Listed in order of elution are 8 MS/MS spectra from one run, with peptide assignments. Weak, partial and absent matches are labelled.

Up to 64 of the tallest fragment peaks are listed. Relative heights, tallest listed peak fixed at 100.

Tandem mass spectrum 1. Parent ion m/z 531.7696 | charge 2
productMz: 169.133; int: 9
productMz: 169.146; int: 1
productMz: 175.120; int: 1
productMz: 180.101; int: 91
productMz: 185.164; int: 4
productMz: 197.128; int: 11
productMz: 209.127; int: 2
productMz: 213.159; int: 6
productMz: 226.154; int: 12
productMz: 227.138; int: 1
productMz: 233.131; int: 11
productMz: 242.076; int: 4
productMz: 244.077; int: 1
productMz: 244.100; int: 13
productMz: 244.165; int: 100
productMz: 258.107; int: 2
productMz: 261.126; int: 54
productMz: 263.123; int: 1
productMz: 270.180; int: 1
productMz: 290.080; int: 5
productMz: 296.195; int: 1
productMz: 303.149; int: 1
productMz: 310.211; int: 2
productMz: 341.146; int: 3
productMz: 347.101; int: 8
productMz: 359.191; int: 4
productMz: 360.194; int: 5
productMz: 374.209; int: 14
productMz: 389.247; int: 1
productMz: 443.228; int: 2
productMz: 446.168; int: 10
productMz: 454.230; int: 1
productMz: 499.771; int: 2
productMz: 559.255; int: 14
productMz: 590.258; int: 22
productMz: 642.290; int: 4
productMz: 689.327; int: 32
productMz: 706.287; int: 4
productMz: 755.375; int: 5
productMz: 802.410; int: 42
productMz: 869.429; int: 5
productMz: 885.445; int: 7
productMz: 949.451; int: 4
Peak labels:
y2+ 244.165
b2+ 261.126
y7+ 802.410
y6+ 689.327
y5+ 590.258
b3+ 374.209
y2-H2O+ 226.154
a2+ 233.131
b2-CH4SO+ 197.128
internal-VGC(+71.04)D 446.168
internal-GC(+71.04)D 347.101
y8-CH4SO+ 885.445
internal-IV 213.159
internal-M(+15.99)IV 360.194
internal-C(+71.04)D 290.080
b7-CH4SO+ 755.375
y3+ 359.191
internal-IV-CO 185.164
y8+ 949.451
prec-CH4SO++ 499.771
b3-CH4SO+ 310.211
y2-NH3+ 227.138
internal-IVG 270.180
Matches:
1. IM(+15.99)IVGC(+71.04)DPK (0.75)
2. something else (0.25)
Observed mass: 1061.525 Da

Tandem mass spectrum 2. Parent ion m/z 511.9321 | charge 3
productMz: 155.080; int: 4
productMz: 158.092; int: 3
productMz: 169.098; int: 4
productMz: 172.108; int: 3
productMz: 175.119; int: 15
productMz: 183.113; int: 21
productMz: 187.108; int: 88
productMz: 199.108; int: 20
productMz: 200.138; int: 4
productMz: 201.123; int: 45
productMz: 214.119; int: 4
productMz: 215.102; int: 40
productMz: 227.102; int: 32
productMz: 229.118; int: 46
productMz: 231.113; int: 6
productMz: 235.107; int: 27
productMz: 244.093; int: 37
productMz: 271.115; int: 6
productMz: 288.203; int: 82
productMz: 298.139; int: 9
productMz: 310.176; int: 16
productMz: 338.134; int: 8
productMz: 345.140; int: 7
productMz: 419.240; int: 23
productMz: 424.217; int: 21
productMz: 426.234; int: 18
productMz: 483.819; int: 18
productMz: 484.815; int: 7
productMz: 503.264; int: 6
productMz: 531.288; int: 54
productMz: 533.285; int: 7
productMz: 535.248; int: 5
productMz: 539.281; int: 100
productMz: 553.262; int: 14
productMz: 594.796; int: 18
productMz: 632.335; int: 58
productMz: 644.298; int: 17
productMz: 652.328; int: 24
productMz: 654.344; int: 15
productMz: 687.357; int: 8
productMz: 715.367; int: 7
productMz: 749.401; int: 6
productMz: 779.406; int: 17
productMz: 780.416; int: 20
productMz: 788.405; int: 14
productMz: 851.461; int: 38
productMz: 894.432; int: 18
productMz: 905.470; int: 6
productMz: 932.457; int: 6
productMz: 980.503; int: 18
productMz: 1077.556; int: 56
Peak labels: none
Matches: unassigned
Observed mass: 1532.774 Da

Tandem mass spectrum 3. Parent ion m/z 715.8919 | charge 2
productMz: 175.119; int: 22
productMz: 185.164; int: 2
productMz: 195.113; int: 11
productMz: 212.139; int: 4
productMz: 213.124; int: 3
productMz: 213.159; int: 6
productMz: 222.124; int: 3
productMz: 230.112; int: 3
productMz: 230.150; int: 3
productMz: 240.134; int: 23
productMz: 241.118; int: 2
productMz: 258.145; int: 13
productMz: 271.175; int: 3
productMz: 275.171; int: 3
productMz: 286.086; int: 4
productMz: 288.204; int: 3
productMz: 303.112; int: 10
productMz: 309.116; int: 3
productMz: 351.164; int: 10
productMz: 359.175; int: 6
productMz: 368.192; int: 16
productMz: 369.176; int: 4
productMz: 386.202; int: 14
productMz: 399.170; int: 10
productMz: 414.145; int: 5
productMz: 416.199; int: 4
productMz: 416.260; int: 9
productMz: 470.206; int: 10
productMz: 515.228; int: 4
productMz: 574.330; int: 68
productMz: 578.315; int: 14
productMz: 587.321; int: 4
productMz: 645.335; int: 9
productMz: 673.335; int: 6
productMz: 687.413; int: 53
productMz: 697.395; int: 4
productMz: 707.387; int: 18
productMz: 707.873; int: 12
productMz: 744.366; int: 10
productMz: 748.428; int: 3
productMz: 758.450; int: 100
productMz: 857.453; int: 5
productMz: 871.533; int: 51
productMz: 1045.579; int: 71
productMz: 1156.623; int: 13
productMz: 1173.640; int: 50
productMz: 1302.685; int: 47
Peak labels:
y7+ 758.450
y9+ 1045.579
y5+ 574.330
y6+ 687.413
y8+ 871.533
y10+ 1173.640
y11+ 1302.685
b2-H2O+ 240.134
y1+ 175.119
b3-H2O+ 368.192
b3+ 386.202
y10-H2O++ 578.315
y10-NH3+ 1156.623
b2+ 258.145
b6+ 744.366
internal-QC(+71.04) 303.112
a5+ 645.335
y3+ 416.260
internal-C(+71.04)LA 359.175
b5+ 673.335
b7+ 857.453
y10++ 587.321
b3-NH3+ 369.176
internal-TQ 230.112
y2+ 288.204
a2+ 230.150
y2-NH3+ 271.175
b2-NH3+ 241.118
Matches:
1. KEQC(+71.04)LALGTQLR (0.90)
Molecular formula: C60H107N19O19S
Monoisotopic mass: 1429.7711 Da
Observed mass: 1429.769 Da

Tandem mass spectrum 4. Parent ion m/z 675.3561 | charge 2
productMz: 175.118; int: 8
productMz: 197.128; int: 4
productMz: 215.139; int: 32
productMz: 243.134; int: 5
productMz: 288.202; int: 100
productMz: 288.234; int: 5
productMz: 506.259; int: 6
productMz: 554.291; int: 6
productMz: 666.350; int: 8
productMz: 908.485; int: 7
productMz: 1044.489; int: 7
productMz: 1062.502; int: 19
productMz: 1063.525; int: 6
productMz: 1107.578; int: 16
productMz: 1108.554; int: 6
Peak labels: none
Matches: unassigned
Observed mass: 1348.698 Da

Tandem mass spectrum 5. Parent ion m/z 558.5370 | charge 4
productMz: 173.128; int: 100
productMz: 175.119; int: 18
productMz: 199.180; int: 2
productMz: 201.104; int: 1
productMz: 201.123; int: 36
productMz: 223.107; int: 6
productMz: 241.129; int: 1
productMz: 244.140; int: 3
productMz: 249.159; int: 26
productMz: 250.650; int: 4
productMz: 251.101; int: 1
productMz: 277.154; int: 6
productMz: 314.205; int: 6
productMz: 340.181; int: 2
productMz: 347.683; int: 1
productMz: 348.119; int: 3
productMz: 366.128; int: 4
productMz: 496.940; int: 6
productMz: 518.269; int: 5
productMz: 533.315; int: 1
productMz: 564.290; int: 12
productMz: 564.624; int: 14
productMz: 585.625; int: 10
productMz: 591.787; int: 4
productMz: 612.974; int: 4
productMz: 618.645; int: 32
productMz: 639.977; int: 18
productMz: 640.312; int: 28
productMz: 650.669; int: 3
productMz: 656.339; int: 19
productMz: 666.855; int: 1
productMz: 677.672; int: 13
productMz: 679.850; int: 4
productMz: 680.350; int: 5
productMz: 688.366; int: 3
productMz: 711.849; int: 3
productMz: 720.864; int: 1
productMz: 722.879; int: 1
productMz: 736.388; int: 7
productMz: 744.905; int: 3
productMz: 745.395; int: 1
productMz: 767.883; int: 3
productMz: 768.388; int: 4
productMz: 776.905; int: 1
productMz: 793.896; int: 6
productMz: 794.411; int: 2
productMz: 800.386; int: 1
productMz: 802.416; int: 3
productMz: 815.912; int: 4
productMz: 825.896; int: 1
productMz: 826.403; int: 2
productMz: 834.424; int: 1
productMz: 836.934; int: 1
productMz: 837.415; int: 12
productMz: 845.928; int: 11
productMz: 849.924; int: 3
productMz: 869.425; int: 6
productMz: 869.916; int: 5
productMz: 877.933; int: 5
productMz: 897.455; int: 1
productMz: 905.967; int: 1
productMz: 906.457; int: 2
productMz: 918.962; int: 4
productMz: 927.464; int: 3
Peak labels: none
Matches: not identified
Observed mass: 2230.119 Da

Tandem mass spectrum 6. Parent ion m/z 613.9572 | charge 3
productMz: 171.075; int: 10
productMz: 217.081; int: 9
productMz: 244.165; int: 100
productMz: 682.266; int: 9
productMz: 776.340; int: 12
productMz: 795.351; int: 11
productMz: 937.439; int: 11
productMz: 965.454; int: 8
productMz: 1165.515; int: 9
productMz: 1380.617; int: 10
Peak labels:
y2+ 244.165
y7+ 776.340
b7+ 795.351
b6+ 682.266
b2+ 217.081
b9+ 965.454
Matches:
1. TDSQLDLVAVNDTSDPK and a sodium ion in place of a proton (+21.982 Da), position not fixed by the fragments (0.40)
2. something else (0.60)
Observed mass: 1838.850 Da

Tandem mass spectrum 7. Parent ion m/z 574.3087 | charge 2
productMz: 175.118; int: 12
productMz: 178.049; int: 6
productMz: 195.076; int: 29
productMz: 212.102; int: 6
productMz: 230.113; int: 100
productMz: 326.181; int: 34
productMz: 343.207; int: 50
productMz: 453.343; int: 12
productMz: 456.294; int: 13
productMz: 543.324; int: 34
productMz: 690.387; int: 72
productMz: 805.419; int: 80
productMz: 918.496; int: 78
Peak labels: none
Matches: no reliable match
Observed mass: 1146.603 Da

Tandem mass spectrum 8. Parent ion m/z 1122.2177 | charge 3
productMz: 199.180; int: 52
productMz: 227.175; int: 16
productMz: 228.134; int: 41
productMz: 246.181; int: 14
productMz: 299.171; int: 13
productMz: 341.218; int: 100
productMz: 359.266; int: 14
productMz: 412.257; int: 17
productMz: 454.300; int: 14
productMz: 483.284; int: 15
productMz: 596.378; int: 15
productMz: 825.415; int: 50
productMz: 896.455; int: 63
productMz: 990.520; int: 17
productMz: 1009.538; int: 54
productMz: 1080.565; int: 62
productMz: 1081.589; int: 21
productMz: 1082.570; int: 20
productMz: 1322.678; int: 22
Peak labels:
b3+ 341.218
y7+ 896.455
y9+ 1080.565
y8+ 1009.538
a2+ 199.180
y6+ 825.415
internal-IN 228.134
y11+ 1322.678
internal-INLA 412.257
b10+ 990.520
b2+ 227.175
b6+ 596.378
y2+ 246.181
y3+ 359.266
b4+ 454.300
internal-NLA 299.171
Matches:
1. LINLAAAEGHPSAVM(+15.99)DMSFANQALAC(+57.02)E(+14.02)YLVK (0.20)
2. LINLAAAEGHPSAVMDM(+15.99)SFANQALAC(+57.02)E(+14.02)YLVK (0.10)
3. something else (0.70)
The peaks do not settle the modification site.
Observed mass: 3363.631 Da

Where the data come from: Recorded for this sample: organism: Trichodesmium; material: colonies of mixed morphology; setting: open ocean surface, subtropical Atlantic; extract: SDS protein extract, tryptic digest. Digestion enzyme: trypsin. The instrument in this experiment was Q Exactive HF.